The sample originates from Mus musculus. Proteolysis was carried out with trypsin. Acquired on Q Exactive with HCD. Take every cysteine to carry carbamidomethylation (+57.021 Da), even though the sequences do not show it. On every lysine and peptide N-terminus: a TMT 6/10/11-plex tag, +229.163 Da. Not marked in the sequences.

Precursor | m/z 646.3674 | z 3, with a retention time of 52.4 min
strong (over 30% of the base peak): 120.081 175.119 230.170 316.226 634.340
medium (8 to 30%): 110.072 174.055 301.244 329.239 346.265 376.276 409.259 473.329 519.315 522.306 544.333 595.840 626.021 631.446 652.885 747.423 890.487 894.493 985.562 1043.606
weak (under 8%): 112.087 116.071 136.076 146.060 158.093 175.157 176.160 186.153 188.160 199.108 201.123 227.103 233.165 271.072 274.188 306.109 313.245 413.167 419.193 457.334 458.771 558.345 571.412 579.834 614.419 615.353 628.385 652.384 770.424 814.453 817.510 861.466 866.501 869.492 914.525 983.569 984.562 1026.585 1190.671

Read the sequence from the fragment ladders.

The precursor has m/z 646.3674 and charge 3+, which gives a neutral mass of 1936.080 Da.

Beginning at water plus a proton (19.018), read the y ions from the C-terminus:
y1 175.119: +156.101 = R
y2 274.188: +99.069 = V
y3 631.446: +357.258 = K(+229.16)
y 817.510: +186.064 = a gap that fits W, or A + D, or E + G (order open)
y 1043.606: +226.096 = a gap that fits E + P (order open)
y 1190.671: +147.065 = F
The whole peptide (MH+) lies 746.42 above the last y ion, matching residues not identified by this step

Start at 1.007 (a proton) and follow the b series from the N-terminus:
b1 329.239: +328.232 = V with the terminal +229.16
b2 519.315: +190.076 = W(+3.99)
b3 634.340: +115.025 = D
b4 747.423: +113.083 = L/I
b5 894.493: +147.070 = F

These singly charged ions give only part of the sequence: VW[Trp->Kynurenin]DLF[gap 226.096][gap 186.064]KVR. L = Leu or Ile.

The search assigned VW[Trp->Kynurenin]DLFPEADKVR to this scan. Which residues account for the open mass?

226.096 = PE (calculated 226.095)
186.064 = AD (calculated 186.064)
Calculated mass 1936.082 Da; observed 1936.080 Da.

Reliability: fairly confident
What each peak is: 175.119 is y1, 274.188 is y2, 631.446 is y3, 316.226 is y3++, 817.510 is y5, 409.259 is y5++, 1043.606 is y7, 522.306 is y7++, 1190.671 is y8, 595.840 is y8++, 652.384 is y9++, 329.239 is b1, 519.315 is b2, 634.340 is b3, 747.423 is b4, 894.493 is b5, 158.093 is y1-NH3, 614.419 is y3-NH3, 1026.585 is y7-NH3, 301.244 is a1, 866.501 is a5, 199.108 is int. PE-CO, 227.103 is int. PE, 306.109 is int. W[Trp->Kynurenin]D, 413.167 is int. PEAD, 419.193 is int. W[Trp->Kynurenin]DL, 457.334 is int. KV, 544.333 is int. ADK, 770.424 is int. PEADK, 869.492 is int. PEADKV, 112.087 is imm. R-NH3, 120.081 is imm. F, 230.170 is tag ion, 652.885 is y9++ 13C